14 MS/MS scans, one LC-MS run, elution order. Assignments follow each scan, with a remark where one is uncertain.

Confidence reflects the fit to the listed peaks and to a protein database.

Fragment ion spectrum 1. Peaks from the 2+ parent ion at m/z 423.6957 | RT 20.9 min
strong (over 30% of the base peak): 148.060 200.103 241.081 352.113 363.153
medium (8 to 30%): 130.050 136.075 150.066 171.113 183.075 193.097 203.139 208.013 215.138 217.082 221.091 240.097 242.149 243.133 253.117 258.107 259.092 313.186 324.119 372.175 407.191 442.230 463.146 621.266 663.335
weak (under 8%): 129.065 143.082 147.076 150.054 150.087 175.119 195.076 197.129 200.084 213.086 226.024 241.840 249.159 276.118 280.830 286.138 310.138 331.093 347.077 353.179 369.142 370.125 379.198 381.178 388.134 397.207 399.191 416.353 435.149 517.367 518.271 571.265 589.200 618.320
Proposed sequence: AQLEEQE
How sure: favoured
Close rivals: none
Marked peaks:
- 200.103: b2
- 148.060: y1
- 259.092: y2-NH3
- 313.186: b3
- 183.075: b2-NH3
- 130.050: y1-H2O
- 258.107: y2-H2O
- 442.230: b4
- 372.175: int(LEE)
- 571.265: b5
- 276.118: y2
- 388.134: y3-NH3

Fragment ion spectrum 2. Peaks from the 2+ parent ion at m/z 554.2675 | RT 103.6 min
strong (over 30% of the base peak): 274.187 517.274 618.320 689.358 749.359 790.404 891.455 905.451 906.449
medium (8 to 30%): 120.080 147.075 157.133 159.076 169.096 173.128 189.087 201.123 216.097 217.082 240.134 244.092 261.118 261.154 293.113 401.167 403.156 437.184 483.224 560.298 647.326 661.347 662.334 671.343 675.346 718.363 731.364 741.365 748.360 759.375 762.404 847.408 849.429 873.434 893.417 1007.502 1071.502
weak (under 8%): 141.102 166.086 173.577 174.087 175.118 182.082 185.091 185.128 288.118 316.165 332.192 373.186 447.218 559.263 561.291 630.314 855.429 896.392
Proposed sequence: SETTATGADVR
How sure: secure
Close rivals: none
Modified residues: none
Elemental formula: C43H74N14O20
Marked peaks:
- 891.455: y9
- 618.320: y6
- 689.358: y7
- 790.404: y8
- 274.187: y2
- 517.274: y5
- 217.082: b2
- 189.087: a2
- 244.092: int(GAD)
- 671.343: y7-H2O
- 401.167: b4-H2O
- 873.434: y9-H2O
- 175.118: y1

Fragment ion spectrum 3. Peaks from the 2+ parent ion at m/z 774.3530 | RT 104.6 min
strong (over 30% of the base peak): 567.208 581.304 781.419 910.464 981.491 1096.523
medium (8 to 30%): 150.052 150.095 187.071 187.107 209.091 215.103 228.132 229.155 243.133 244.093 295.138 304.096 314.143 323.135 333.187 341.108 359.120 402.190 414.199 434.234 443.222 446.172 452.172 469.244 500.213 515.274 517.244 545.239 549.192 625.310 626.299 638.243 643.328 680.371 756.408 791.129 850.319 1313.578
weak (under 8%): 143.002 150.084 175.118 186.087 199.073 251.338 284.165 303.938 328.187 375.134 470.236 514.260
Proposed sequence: [-17.0265]-QPGGEDAETVFTGTR
How sure: secure
Close rivals: none
Modified residues: cyclisation to pyroglutamate on the N-terminus
Elemental formula: C65H98N18O26
Protein's organism: Schaalia odontolytica
Marked peaks:
- 1096.523: y10
- 781.419: y7
- 581.304: y5
- 910.464: y8
- 981.491: y9
- 567.208: b6
- 452.172: b5
- 434.234: y4
- 244.093: int(GGE)
- 638.243: b7
- 680.371: y6
- 359.120: int(GGED)
- 333.187: y3
- 850.319: b9-H2O
- 295.138: a4
- 549.192: b6-H2O
- 209.091: b2
- 187.071: int(GE)
- 323.135: b4
- 175.118: y1

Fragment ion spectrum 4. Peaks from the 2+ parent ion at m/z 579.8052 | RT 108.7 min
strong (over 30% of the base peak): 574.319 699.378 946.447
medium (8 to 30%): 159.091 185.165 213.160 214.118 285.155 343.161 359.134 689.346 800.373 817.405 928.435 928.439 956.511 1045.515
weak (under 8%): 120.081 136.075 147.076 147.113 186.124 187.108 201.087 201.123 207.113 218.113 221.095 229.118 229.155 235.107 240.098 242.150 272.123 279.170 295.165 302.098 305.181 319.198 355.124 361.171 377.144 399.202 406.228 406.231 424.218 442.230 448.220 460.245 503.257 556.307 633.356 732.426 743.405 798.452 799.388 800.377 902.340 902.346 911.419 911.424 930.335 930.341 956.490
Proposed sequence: IVEQDPATGTK
How sure: secure
Close rivals: none
Modified residues: none
Elemental formula: C49H83N13O19
Marked peaks:
- 946.447: y9
- 574.319: y6
- 185.165: a2
- 817.405: y8
- 689.346: y7
- 1045.515: y10
- 213.160: b2
- 928.435: y9-H2O
- 800.377: y8-NH3
- 406.231: y4
- 201.123: int(VE-CO)
- 229.118: int(VE)
- 305.181: y3
- 799.388: y8-H2O
- 556.307: y6-H2O
- 147.113: y1
- 460.245: y5-NH3

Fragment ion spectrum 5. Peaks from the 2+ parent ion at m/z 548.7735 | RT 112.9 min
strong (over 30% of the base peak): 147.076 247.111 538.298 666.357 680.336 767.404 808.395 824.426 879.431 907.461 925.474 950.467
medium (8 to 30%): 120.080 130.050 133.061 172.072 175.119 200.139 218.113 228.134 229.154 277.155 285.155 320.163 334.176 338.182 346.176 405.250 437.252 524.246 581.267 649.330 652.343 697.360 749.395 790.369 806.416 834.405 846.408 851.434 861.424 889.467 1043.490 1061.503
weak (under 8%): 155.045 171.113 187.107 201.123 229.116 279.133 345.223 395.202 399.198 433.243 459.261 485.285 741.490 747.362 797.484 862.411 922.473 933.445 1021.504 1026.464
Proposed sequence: GNTGTQTVYR
How sure: secure
Close rivals: none
Modified residues: none
Elemental formula: C45H73N15O17
Marked peaks:
- 824.426: y7
- 925.474: y8
- 907.461: y8-H2O
- 767.404: y6
- 666.357: y5
- 538.298: y4
- 806.416: y7-H2O
- 338.182: y2
- 172.072: b2
- 437.252: y3
- 749.395: y6-H2O
- 175.119: y1
- 649.330: y5-NH3
- 1021.504: y9-H2O
- 155.045: b2-NH3

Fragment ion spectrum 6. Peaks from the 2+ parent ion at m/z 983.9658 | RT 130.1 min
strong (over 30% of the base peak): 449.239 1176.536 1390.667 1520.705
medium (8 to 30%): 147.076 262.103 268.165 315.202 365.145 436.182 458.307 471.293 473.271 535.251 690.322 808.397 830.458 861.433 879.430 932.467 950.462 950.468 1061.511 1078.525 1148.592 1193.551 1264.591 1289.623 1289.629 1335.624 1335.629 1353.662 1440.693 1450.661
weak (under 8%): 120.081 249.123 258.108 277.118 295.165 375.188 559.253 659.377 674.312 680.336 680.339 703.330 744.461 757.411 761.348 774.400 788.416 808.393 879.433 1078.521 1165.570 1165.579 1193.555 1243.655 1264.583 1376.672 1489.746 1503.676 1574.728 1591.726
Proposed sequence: FEGGSVTIDEASDSVSAPAK
How sure: secure
Close rivals: none
Modified residues: none
Elemental formula: C83H131N21O34
Protein's organism: Schaalia odontolytica
Marked peaks:
- 1176.536: y12
- 1390.667: y14
- 315.202: y3
- 1289.623: y13
- 861.433: y9
- 932.467: y10
- 473.271: y5
- 1061.511: y11
- 249.123: a2
- 559.253: b6-H2O
- 120.081: imm F
- 774.400: y8
- 277.118: b2
- 1489.746: y15
- 808.393: y17-H2O^2+
- 659.377: y7

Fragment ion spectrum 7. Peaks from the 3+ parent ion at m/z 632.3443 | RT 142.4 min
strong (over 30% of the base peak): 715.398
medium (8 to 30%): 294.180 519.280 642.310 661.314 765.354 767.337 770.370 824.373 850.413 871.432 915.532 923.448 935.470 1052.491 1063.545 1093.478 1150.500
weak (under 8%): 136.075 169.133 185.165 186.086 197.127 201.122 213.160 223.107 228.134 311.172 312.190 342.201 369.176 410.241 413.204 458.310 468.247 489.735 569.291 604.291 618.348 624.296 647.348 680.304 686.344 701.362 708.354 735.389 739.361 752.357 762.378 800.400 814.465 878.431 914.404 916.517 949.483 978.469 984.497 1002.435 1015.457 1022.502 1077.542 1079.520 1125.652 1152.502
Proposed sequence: GAPVTDTGAPITVPVGDVTK
How sure: probable
Close rivals: none
Modified residues: none
Elemental formula: C83H139N21O29
Protein's organism: Schaalia odontolytica
Marked peaks:
- 715.398: y7
- 642.310: b7
- 770.370: b9
- 294.180: int(PIT-H2O)
- 519.280: y5
- 1063.545: b12-H2O
- 369.176: int(PVGD)
- 618.348: y6
- 814.465: y8
- 624.296: b7-H2O
- 468.247: int(PVGDV)
- 312.190: int(PIT)
- 752.357: b9-H2O
- 1125.652: y11
- 569.291: int(PVGDVT)
- 735.389: y15^2+
- 413.204: int(PVTD)

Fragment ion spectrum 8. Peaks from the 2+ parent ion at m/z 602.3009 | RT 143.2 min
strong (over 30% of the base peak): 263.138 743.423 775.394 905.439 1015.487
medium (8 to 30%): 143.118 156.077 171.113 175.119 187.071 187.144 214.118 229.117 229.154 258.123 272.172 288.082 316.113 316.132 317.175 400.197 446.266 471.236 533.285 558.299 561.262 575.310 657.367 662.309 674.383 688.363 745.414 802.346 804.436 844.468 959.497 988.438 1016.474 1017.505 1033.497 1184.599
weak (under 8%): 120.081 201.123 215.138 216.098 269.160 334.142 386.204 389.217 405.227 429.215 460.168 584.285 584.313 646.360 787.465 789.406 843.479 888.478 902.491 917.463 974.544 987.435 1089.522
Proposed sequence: AVQC[+57.0215]GLEALDK
How sure: favoured
Close rivals: none
Marked peaks:
- 905.439: y8
- 1015.487: y9-H2O
- 575.310: y5
- 745.414: y7
- 1016.474: y9-NH3
- 143.118: a2
- 446.266: y4
- 1033.497: y9
- 171.113: b2

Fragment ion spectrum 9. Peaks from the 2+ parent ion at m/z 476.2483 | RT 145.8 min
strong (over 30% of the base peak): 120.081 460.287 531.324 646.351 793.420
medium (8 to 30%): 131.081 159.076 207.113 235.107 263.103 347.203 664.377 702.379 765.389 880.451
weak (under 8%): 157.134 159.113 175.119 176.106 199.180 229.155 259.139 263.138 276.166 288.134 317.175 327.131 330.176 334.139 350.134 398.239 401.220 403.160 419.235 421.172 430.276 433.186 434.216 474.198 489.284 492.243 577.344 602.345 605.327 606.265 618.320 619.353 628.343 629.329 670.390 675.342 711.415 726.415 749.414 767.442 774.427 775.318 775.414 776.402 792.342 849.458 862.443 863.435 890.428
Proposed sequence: ASFDAIATR
How sure: secure
Close rivals: none
Modified residues: none
Elemental formula: C41H66N12O14
Marked peaks:
- 646.351: y6
- 531.324: y5
- 793.420: y7
- 120.081: imm F
- 460.287: y4
- 347.203: y3
- 880.451: y8
- 263.103: int(FD)
- 207.113: int(SF-CO)
- 159.076: b2
- 131.081: a2
- 235.107: int(SF)
- 175.119: y1
- 334.139: int(FDA)
- 350.134: int(SFD)
- 288.134: b3-H2O
- 421.172: b4
- 276.166: y2
- 330.176: y3-NH3
- 862.443: y8-H2O
- 259.139: y2-NH3
- 403.160: b4-H2O
- 628.343: y6-H2O
- 775.414: y7-H2O
- 474.198: b5-H2O
- 629.329: y6-NH3

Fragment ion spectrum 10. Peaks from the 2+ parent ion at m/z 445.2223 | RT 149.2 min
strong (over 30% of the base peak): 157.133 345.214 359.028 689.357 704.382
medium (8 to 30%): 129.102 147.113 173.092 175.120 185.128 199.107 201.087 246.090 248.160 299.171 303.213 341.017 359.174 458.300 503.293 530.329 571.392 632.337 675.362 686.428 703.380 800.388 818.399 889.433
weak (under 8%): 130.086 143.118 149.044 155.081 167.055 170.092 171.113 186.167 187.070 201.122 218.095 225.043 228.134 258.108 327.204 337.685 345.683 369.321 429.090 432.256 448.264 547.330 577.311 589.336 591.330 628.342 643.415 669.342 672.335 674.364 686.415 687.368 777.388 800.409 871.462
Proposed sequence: AEGEAEKR
How sure: secure
Close rivals: none
Modified residues: none
Elemental formula: C35H60N12O15
Protein's organism: Schaalia odontolytica
Marked peaks:
- 689.357: y6
- 800.388: y7-H2O
- 503.293: y4
- 173.092: a2
- 818.399: y7
- 201.087: b2
- 889.433: prec
- 175.120: y1
- 303.213: y2
- 632.337: y5
- 432.256: y3
- 672.335: y6-NH3
- 258.108: b3

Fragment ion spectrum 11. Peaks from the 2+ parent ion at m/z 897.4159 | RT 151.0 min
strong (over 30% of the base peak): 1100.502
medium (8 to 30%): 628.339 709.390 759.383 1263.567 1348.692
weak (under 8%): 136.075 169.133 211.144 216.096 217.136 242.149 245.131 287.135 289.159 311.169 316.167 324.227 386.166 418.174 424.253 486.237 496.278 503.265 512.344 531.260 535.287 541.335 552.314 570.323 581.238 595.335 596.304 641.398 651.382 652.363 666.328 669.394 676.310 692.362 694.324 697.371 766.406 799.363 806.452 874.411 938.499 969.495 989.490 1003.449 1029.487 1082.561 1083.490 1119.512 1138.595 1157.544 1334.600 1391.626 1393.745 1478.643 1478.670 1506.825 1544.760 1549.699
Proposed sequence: IMASGAYPEDMPLENR
How sure: secure
Close rivals: none
Modified residues: none
Elemental formula: C76H120N20O26S2
Protein's organism: Schaalia odontolytica
Marked peaks:
- 1100.502: y9
- 1263.567: y10
- 759.383: y6
- 628.339: y5
- 874.411: y7
- 1391.626: y12
- 1549.699: y14
- 1334.600: y11
- 217.136: a2
- 245.131: b2
- 1478.670: y13
- 1003.449: y8
- 136.075: imm Y
- 531.260: b6
- 289.159: y2
- 287.135: int(ASGA)
- 503.265: a6
- 676.310: b7-H2O
- 694.324: b7
- 216.096: int(ASG)
- 316.167: b3
- 1083.490: y9-NH3
- 666.328: a7
- 211.144: int(PL)

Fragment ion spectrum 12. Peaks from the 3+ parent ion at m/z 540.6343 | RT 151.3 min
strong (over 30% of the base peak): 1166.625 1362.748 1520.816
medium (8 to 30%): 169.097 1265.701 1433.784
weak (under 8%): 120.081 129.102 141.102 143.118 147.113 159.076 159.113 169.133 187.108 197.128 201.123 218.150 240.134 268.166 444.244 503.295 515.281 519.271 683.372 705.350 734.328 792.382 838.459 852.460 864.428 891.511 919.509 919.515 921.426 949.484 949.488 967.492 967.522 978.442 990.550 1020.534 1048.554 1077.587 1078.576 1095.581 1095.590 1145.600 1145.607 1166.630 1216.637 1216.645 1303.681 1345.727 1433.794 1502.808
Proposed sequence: VSAPVAQQRPAAPEAK
How sure: secure
Close rivals: none
Modified residues: none
Elemental formula: C70H118N22O22
Protein's organism: Schaalia odontolytica
Marked peaks:
- 1362.748: y13
- 1520.816: y15
- 1433.784: y14
- 1265.701: y12
- 169.097: b2-H2O
- 919.509: b9-H2O
- 444.244: y4
- 218.150: y2
- 240.134: b3-H2O
- 169.133: int(PV-CO)
- 1095.590: y10
- 1345.727: y13-NH3
- 683.372: y7
- 159.113: a2
- 187.108: b2
- 197.128: int(PV)
- 967.522: y9
- 1166.630: y11
- 147.113: y1
- 1077.587: y10-H2O
- 129.102: y1-H2O
- 1502.808: y15-H2O
- 159.076: int(SA)
- 201.123: y2-NH3
- 268.166: int(APV)
- 515.281: y5

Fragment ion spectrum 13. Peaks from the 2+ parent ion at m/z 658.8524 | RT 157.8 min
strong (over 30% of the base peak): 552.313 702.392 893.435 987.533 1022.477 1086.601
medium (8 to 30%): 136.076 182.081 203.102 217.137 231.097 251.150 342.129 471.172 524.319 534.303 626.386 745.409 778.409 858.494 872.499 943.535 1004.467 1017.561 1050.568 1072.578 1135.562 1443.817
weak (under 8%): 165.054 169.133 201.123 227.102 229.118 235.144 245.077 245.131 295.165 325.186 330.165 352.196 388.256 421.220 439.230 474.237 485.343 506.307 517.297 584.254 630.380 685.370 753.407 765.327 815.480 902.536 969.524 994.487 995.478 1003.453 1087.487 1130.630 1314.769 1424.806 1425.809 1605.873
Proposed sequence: LMEAGIPAYPVR
How sure: probable
Close rivals: none
Modified residues: none
Elemental formula: C60H97N15O16S
Marked peaks:
- 702.392: y6
- 534.303: y4
- 1072.578: y10
- 872.499: y8
- 943.535: y9
- 136.076: imm Y
- 217.137: a2
- 245.131: b2
- 815.480: y7
- 685.370: y6-NH3

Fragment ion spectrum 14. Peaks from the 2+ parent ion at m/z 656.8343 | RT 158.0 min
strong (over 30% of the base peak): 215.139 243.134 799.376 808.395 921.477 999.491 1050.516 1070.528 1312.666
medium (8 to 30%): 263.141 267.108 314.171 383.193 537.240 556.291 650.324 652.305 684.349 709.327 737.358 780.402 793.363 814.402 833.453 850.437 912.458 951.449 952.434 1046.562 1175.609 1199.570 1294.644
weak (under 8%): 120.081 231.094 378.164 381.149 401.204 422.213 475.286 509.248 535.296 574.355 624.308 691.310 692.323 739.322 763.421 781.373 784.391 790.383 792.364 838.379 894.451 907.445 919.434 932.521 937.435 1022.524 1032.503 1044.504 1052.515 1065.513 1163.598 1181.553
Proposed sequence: HENVMQVGGLTK
How sure: probable
Close rivals: none
Modified residues: none
Elemental formula: C55H93N17O18S
Protein's organism: Schaalia odontolytica
Marked peaks:
- 1312.666: prec
- 1046.562: y10
- 1175.609: y11
- 833.453: y8
- 952.434: b9
- 267.108: b2
- 838.379: b7
- 1065.513: b10
- 475.286: y5
- 739.322: b6
- 381.149: b3
- 574.355: y6
- 932.521: y9

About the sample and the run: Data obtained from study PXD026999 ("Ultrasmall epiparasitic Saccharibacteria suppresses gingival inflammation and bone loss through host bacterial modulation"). Taxon: Schaalia odontolytica. The study asks how association with the ultrasmall epibiont Saccharibacteria (TM7) changes its host bacterium Schaalia odontolytica XH001 and its ability to induce periodontal inflammation. Cell wall proteomes of XH001 cultures with and without the TM7 epibiont (5 biological replicates each) were compared by nanoLC-MS/MS. Sample details: material: cell wall; medium: brain heart infusion (BHI) broth; time: 24 h growth; extract: mutanolysin-released cell wall proteins. enzyme=trypsin. Data acquired on Orbitrap Fusion.